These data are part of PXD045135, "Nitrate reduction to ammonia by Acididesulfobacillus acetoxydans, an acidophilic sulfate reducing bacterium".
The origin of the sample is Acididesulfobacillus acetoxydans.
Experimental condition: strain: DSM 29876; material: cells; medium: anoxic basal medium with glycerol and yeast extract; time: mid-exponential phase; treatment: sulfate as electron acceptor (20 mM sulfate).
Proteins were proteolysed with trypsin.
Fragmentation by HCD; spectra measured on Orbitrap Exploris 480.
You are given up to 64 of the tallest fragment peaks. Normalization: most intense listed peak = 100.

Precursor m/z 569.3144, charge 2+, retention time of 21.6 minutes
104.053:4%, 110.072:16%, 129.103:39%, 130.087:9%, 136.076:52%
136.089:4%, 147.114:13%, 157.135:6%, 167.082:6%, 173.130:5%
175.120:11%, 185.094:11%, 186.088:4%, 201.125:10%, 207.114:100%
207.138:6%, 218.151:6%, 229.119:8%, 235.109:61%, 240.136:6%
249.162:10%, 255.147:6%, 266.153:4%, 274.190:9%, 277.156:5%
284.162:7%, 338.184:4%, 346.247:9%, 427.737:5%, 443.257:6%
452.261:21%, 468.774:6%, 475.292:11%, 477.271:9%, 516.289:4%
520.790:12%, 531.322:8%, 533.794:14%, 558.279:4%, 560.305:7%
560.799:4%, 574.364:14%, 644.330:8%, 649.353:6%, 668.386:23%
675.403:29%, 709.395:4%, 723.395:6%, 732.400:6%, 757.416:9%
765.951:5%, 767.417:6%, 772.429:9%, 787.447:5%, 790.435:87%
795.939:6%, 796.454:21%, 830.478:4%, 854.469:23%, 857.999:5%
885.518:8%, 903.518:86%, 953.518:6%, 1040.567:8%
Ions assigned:
| m/z | ion |
|---|---|
| 147.114 | y1 +K |
| 218.151 | y2 +A |
| 346.247 | y3 +K |
| 475.292 | y4 +E |
| 574.364 | y5 +V |
| 675.403 | y6 +T |
| 790.435 | y7 +D |
| 903.518 | y8 +L |
| 452.261 | y8²⁺ |
| 533.794 | y9²⁺ +Y |
| 235.109 | b2 +AY |
| 129.103 | y1-H2O |
| 130.087 | y1-NH3 |
| 201.125 | y2-NH3 |
| 772.429 | y7-H2O |
| 885.518 | y8-H2O |
| 443.257 | y8-H2O²⁺ |
| 207.114 | a2 |
| 560.305 | parent-H2O²⁺ |
| 560.799 | parent-NH3²⁺ |
| 229.119 | internal LD |
| 249.162 | internal YL-CO |
| 277.156 | internal YL |
| 136.076 | immonium Y |
Proposed peptide: AYLDTVEKAK, probability 99%
PTMs: none
Chemical formula: C51H84N12O17
Theoretical neutral mass: 1136.6077 Da
Matched intensity: 67%
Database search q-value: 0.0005
From protein: MarR-type HTH domain (DEACI_0670, A0A8S0WW30)
Protein positions: 16-25
Protein's organism: Acididesulfobacillus acetoxydans
Cleavage: one end was not made by the enzyme